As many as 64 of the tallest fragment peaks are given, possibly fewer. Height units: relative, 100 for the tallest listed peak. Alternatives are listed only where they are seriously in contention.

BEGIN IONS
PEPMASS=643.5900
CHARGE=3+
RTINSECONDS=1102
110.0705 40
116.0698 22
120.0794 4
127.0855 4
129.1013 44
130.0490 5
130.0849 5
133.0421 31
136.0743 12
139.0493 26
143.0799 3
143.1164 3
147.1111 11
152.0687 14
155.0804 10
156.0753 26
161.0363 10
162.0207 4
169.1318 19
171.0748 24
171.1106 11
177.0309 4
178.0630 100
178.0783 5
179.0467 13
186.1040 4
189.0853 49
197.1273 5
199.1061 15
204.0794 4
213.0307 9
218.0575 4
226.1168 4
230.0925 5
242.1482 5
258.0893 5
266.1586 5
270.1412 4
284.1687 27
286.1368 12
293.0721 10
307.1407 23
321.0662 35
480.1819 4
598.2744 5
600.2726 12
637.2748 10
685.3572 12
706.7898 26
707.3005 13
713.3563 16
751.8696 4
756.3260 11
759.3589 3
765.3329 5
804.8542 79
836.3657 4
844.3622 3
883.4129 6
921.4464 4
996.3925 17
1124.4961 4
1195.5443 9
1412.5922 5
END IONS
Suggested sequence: C(+57.02)C(+57.02)PVGC(+57.02)AKC(+57.02)AQGC(+57.02)IC(+57.02)K (prob. 0.90)
Theoretical neutral mass: 1927.7654 Da
Cleavages seen: 11 of 15
Neutral mass: 1927.748 Da
Order not fixed by the main ion series: G5-C6, G12-I14
Fragment annotation: 129.10 (y1-H2O) | 130.08 (y1-NH3) | 133.04 (a1) | 147.11 (y1) | 293.07 (a2) | 307.14 (y2) | 321.07 (b2) | 598.27 (y10²⁺) | 637.27 (y5) | 706.79 (y12²⁺) | 756.33 (y13²⁺) | 765.33 (y6) | 804.85 (y14²⁺) | 836.37 (y7) | 996.39 (y8) | 1124.50 (y9) | 1195.54 (y10) | 1412.59 (y12)

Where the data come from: In terms of species, the sample is from Homo sapiens. Conditions of this sample: material: urine; clinical group: healthy; extract: endogenous peptide fraction (ultrafiltrate); fraction: fraction 7-9; method: LC-MS/MS, Q Exactive. Fragmentation = HCD.